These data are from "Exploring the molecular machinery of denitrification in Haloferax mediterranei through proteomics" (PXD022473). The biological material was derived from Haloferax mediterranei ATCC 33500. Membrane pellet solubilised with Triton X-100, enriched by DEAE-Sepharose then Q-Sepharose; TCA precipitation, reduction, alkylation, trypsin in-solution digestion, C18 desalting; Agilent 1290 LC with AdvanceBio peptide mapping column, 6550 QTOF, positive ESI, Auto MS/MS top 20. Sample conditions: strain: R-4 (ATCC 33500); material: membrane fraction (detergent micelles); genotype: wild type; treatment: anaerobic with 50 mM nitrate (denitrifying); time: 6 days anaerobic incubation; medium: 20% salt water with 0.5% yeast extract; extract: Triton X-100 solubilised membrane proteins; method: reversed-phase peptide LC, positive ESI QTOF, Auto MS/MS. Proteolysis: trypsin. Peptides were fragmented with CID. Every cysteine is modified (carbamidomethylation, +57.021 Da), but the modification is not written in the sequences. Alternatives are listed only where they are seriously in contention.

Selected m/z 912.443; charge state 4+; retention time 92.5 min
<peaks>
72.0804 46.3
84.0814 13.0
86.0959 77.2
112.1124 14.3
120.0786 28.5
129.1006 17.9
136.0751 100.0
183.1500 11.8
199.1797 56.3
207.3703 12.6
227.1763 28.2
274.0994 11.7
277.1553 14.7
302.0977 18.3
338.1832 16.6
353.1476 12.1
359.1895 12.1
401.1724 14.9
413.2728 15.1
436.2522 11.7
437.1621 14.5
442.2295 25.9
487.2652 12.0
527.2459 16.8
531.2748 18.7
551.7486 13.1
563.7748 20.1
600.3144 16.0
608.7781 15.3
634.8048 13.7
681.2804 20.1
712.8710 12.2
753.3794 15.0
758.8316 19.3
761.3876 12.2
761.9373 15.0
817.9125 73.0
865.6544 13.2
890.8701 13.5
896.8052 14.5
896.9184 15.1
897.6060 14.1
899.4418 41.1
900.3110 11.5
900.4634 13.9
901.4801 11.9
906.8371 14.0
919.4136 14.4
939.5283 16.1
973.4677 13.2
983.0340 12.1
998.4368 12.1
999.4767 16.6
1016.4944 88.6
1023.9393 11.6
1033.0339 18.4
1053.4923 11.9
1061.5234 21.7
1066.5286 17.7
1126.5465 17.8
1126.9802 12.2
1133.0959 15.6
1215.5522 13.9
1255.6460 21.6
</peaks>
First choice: EAQIHSISEGYADDVSFYPITFDPARDDAAAFK (prob. 90%)
Mods: none; Elemental formula: C164H236N40O55; Matched intensity: 50%; Bonds covered: 8 of 32; Precursor neutral mass: 3645.743 Da; Residues whose order the peaks leave open: E1-I4, H5-Y11, A12-D14, S16-F17, P19-D23, P24-A29, A30-K33
Peak labels: [(136.0751, "imm(Y)"), (1016.4944, "y18++"), (86.0959, "imm(L/I)"), (817.9125, "y15++"), (72.0804, "imm(V)"), (899.4418, "y16++"), (120.0786, "imm(F)"), (442.2295, "b4+"), (1061.5234, "y10+"), (758.8316, "b14++"), (531.2748, "y10++"), (302.0977, "int. ADD"), (129.1006, "y1-H2O+"), (338.1832, "int. IHS"), (277.1553, "y2-NH3+"), (1215.5522, "b11+"), (634.8048, "b12-H2O++"), (84.0814, "imm(K-NH3)"), (761.3876, "b7-H2O+"), (998.4368, "b18-NH3++"), (436.2522, "y4+")]